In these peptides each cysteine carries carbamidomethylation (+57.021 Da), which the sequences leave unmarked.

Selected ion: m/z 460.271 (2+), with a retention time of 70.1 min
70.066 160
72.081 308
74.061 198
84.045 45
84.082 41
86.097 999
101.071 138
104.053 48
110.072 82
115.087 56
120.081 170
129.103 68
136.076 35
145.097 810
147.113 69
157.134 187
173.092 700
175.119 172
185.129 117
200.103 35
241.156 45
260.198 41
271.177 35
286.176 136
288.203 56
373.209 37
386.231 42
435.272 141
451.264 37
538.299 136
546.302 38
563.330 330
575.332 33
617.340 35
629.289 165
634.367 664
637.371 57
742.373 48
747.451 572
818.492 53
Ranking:
- TALAQFLR [0.99]
Calculated monoisotopic mass: 918.5287 Da
Cleavages seen: 7 of 7
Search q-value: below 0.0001
Order not shown by the fragments: none
Assigned peaks: 74.061 = a1 | 84.045 = imm(Q-NH3) | 86.097 = imm(L/I) | 101.071 = imm(Q) | 120.081 = imm(F) | 145.097 = a2 | 157.134 = internal-AL-CO | 173.092 = b2 | 175.119 = y1 | 185.129 = internal-AL | 200.103 = internal-AQ | 271.177 = y2-NH3 | 286.176 = b3 | 288.203 = y2 | 435.272 = y3 | 451.264 = precursor-H2O++ | 546.302 = y4-NH3 | 563.330 = y4 | 617.340 = y5-NH3 | 634.367 = y5 | 747.451 = y6 | 818.492 = y7

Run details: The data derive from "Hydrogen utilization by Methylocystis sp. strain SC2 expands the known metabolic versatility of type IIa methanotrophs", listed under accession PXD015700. organism=Methylocystis hydrogenophila. Recorded for this sample: strain: SC2; material: cells. Digestion was done with trypsin. Data were collected on Q Exactive.